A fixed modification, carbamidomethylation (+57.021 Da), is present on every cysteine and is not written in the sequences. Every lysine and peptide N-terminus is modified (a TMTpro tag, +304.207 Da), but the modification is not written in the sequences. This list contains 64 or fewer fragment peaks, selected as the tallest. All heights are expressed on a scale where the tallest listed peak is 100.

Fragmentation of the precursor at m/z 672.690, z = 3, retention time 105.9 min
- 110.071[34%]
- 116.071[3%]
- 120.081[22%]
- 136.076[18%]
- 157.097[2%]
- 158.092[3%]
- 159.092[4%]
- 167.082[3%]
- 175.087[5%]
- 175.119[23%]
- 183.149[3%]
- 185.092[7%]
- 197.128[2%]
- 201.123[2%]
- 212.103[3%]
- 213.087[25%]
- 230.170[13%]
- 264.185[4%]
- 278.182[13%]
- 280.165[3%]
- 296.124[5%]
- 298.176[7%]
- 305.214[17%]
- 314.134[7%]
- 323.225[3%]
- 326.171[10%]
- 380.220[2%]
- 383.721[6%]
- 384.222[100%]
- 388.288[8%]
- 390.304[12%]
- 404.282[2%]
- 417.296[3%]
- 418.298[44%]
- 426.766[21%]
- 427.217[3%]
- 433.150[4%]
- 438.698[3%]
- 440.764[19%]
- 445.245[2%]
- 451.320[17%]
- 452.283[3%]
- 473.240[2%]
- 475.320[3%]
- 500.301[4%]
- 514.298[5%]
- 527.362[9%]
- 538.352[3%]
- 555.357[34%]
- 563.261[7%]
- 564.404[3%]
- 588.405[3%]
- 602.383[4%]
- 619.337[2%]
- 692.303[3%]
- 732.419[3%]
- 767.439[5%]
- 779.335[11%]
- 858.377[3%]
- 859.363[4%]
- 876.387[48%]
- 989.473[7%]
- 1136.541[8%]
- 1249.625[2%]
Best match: LHPDIFLPSEICDR
Chance of being right: 99%
Mods: only the fixed ones
Elemental formula: C84[13C]7H143N21[15N]2O26S
Monoisotopic mass: 2015.0471 Da
Explained intensity: 78%
Backbone bonds with an ion: 10 of 13
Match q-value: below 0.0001
From protein: Protein zer-1 homolog (ZER1, Q7Z7L7)
Residues: 36-49
Measured neutral mass: 2015.048 Da
Explained peaks:
175.119 → y1 +R
563.261 → y4 +ICD
692.303 → y5 +E
779.335 → y6 +S
876.387 → y7 +P
438.698 → y7++
989.473 → y8 +L
1136.541 → y9 +F
1249.625 → y10 +I
418.298 → b1 +L
555.357 → b2 +H
278.182 → b2++
767.439 → b4 +PD
384.222 → b4++
440.764 → b5++ +I
514.298 → b6++ +F
158.092 → y1-NH3
433.150 → y3-NH3
858.377 → y7-H2O
859.363 → y7-NH3
390.304 → a1
527.362 → a2
157.097 → internal PS-CO
167.082 → internal PS-H2O
185.092 → internal PS
213.087 → internal PD
280.165 → internal LPS-H2O
296.124 → internal PSE-H2O
298.176 → internal LPS
314.134 → internal PSE
326.171 → internal PDI
427.217 → internal LPSE
445.245 → internal FLPS
473.240 → internal PDIF
110.071 → Imm-H
120.081 → Imm-F
305.214 → intact tag

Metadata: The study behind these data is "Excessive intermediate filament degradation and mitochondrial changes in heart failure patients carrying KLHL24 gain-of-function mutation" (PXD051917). The biological material was derived from Homo sapiens. Digestion of the proteins employed trypsin. The mass spectrometer used was Orbitrap Exploris 480, with HCD as the fragmentation method.